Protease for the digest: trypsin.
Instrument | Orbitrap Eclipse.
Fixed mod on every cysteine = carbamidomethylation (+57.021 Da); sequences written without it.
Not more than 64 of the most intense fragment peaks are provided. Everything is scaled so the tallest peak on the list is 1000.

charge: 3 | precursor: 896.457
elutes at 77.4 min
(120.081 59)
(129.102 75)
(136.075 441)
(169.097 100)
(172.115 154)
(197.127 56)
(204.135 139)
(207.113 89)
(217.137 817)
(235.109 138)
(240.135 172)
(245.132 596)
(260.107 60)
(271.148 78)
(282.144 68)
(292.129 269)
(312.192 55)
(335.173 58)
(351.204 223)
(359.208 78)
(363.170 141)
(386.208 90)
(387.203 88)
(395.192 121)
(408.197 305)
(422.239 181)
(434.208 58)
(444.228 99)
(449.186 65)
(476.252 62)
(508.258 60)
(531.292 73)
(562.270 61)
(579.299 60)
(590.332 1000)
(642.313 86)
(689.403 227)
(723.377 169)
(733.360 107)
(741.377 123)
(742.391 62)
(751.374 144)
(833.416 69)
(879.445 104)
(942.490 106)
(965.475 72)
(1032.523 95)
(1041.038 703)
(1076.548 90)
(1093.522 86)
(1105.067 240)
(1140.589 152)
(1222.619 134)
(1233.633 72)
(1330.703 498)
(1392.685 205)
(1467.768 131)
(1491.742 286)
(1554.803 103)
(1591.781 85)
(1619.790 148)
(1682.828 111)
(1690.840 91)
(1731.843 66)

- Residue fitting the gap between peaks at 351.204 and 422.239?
  Measured gap 71.035 versus residue mass 71.037: a match to alanine (A).

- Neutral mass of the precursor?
  A neutral mass of 2686.349 Da follows from (m/z − 1.00728) × 3.

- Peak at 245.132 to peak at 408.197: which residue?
  The interval measures 163.065 and matches tyrosine (Y), residue mass 163.063.

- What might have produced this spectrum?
  MLYAGAPTTVQSHPGSASLEVPAAFGK
Confidence in the match: very strong
Alternative assignments: none close

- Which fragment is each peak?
  120.081 Imm-F, 129.102 y1-18, 136.075 Imm-Y, 169.097 int(AP), 204.135 y2, 207.113 int(YA-28), 217.137 a2, 235.109 int(YA), 240.135 int(PAA), 245.132 b2, 292.129 int(YAG), 351.204 y3, 387.203 int(PAAF), 408.197 b3, 422.239 y4, 444.228 int(PAAFG), 476.252 y5-17, 590.332 y6, 689.403 y7, 833.416 y17-17^2, 1032.523 y21-17^2, 1041.038 y21^2, 1076.548 y22^2, 1105.067 y23^2, 1140.589 y24^2, 1330.703 y14, 1467.768 y15, 1554.803 y16

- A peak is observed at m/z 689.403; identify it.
  The ion at m/z 689.403 is y7, corresponding to the last 7 residues (VPAAFGK), charge 1+.